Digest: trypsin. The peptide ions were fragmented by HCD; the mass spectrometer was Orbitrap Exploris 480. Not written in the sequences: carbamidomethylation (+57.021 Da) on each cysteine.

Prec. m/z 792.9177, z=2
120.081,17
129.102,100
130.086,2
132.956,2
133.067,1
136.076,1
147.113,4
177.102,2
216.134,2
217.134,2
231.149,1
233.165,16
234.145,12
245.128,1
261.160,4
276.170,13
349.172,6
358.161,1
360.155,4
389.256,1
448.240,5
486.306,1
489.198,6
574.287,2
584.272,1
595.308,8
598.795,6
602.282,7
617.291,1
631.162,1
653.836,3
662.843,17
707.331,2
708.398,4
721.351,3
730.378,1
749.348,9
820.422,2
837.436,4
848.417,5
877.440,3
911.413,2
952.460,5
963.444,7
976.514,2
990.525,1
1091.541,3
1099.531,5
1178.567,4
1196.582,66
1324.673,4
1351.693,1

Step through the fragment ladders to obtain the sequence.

The uncharged mass of the precursor at m/z 792.9177 (2+) is 1583.821 Da.

For the y series, read from the C-terminus and start from water plus a proton (19.018):
y1 147.113: +128.095 = K
y2 234.145: +87.032 = S
y3 349.172: +115.027 = D
y4 448.240: +99.068 = V
y5 595.308: +147.068 = F
y6 708.398: +113.090 = L/I
y7 837.436: +129.038 = E
y8 952.460: +115.024 = D
y9 1099.531: +147.071 = F
y10 1196.582: +97.051 = P
y11 1324.673: +128.091 = K
Spacing between the final y ion and MH+: 260.16 = tentatively F + L/I, order unknown

b fragments, read from the N-terminus, starting with one proton (1.007):
b2 261.160: +260.153 = tentatively F + L/I, order unknown
b3 389.256: +128.096 = K
b4 486.306: +97.050 = P
b ion 877.440: +391.134 = an unread stretch
b ion 990.525: +113.085 = L/I
b ion 1351.693: +361.168 = an unread stretch
Last b -> MH+ - H2O (whole peptide): 215.12 = tentatively K + S, order unknown

Sequence with mass gaps: [260.153 Da]KPFDELFVDSK. Leu and Ile weigh the same, so both are written L.

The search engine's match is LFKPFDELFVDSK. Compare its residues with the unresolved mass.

- LF: calculated 260.152, observed 260.153
Calculated mass 1583.824 Da; observed 1583.821 Da.

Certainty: 0.99
Peak labels: Imm-F (120.081), y1-H2O (129.102), y1-NH3 (130.086), y1 (147.113), y2-H2O (216.134), int PF-CO (217.134), a2 (233.165), y2 (234.145), int PF (245.128), b2 (261.160), int FK (276.170), y3 (349.172), int DEL (358.161), int PFD (360.155), b3 (389.256), y4 (448.240), b4 (486.306), int PFDE (489.198), y5 (595.308), y10²⁺ (598.795), int PFDEL (602.282), y11-H2O²⁺ (653.836), y11²⁺ (662.843), y6 (708.398), int PFDELF (749.348), y7 (837.436), b7 (877.440), y8 (952.460), b8 (990.525), y9 (1099.531), y10-H2O (1178.567), y10 (1196.582), y11 (1324.673), b11 (1351.693)